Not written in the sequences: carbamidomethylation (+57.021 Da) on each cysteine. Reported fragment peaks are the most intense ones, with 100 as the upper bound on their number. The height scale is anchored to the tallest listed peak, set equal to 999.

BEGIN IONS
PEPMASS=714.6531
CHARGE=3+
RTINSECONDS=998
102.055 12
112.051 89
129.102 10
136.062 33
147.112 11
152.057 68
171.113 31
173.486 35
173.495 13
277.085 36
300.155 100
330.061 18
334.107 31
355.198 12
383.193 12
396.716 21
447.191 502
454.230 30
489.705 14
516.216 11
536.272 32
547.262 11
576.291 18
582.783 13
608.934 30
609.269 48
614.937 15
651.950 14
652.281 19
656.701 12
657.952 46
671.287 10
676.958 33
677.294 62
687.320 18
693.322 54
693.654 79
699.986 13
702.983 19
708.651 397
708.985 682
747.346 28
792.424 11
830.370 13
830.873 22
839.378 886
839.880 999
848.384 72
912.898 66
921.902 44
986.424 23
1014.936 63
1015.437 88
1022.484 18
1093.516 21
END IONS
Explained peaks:
  147.112 y(1) +K
  536.272 y(4) +PYE
  792.424 y(6) +KQ
  396.716 y(6)++
  454.230 y(7)++ +D
  1022.484 y(8) +D
  1093.516 y(9) +A
  547.262 y(9)++
  582.783 y(10)++ +A
  747.346 y(13)++ +NNT
  848.384 y(14)++ +W[+15.9949]
  921.902 y(15)++ +M[+15.9949]
  614.937 y(15)+++
  986.424 y(16)++ +E
  657.952 y(16)+++
  1014.936 y(17)++ +G
  676.958 y(17)+++
  171.113 b(2) +LG
  300.155 b(3) +E
  447.191 b(4) +M[+15.9949]
  129.102 y(1)-H2O
  839.378 y(14)-H2O++
  912.898 y(15)-H2O++
  383.193 b(4)-CH4SO
  693.322 precursor-CH4SO+++
  708.651 precursor-H2O+++
  708.985 precursor-NH3+++
  277.085 int(EM[+15.9949])
  334.107 int(GEM[+15.9949])
  102.055 imm E
  677.294 y(17)+++ 13C
  693.654 precursor-CH4SO+++ 13C
  839.880 y(14)-H2O++ 13C
  1015.437 y(17)++ 13C
Ranked matches:
1. LGEM[+15.9949]W[+15.9949]NNTAADDKQPYEK: strong
Chemical formula: C91H136N24O34S; Precursor mass error: +0.1 ppm; Explained intensity: 90%; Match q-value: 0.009; Protein: High mobility group protein B1 (HMGB1, P09429); Residues: 129-146; Neutral mass: 2140.937 Da; Residues the ladder does not order: N6-T8, K13-Q14, P15-E17

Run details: Origin (species): Homo sapiens. Sample conditions: strain: SH-SY5Y; material: conditioned culture medium (secretome); genotype: wild type; medium: serum-free RPMI. Digestion: trypsin. Instrument and fragmentation method: Orbitrap Fusion, HCD.